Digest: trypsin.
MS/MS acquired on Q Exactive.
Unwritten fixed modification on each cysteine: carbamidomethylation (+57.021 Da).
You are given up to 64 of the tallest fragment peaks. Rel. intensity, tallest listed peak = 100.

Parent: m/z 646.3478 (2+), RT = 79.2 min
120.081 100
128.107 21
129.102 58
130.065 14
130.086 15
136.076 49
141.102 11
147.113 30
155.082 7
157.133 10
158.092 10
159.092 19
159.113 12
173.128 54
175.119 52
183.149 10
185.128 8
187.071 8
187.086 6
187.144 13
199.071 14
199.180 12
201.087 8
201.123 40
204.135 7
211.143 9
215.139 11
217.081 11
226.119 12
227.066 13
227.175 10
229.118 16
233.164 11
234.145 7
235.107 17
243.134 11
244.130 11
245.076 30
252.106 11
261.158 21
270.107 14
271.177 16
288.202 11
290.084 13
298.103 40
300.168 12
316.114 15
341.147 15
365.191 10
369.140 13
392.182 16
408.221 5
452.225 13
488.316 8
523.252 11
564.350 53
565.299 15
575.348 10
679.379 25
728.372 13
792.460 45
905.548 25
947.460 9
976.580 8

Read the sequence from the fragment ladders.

The precursor has m/z 646.3478 and charge 2+, which gives a neutral mass of 1290.681 Da.

y ladder from the C-terminus, baseline water + proton = 19.018:
y1 175.119: +156.101 = R
y2 288.202: +113.083 = L/I
y4 564.350: +276.148 = possibly L/I + Y (order not shown)
y5 679.379: +115.029 = D
y6 792.460: +113.081 = L/I
y7 905.548: +113.088 = L/I
y8 976.580: +71.032 = A
The gap from the last y ion to the whole peptide (MH+) is 315.11, which corresponds to possibly E + W (order not shown)

From the N-terminus, the b series, with one proton (1.007) as its origin:
b2 245.076: +244.069 = possibly D + E, or M(+15.99) + P (order not shown)
b3 316.114: +71.038 = A

Reading, N- to C-terminus: <244.069>AALLD<276.148>LR (unresolved stretches are given as masses). L = Leu or Ile.

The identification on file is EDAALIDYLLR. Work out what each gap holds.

244.069: ED, 244.070 by calculation
276.148: YL, 276.147 by calculation
Whole peptide: calculated 1290.682 Da, measured 1290.681.

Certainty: confident, 99%
Annotation:
  175.119 y1
  288.202 y2
  564.350 y4
  679.379 y5
  792.460 y6
  905.548 y7
  976.580 y8
  245.076 b2
  316.114 b3
  158.092 y1-NH3
  271.177 y2-NH3
  227.066 b2-H2O
  298.103 b3-H2O
  369.140 b4-H2O
  217.081 a2
  392.182 internal IDY
  136.076 imm. Y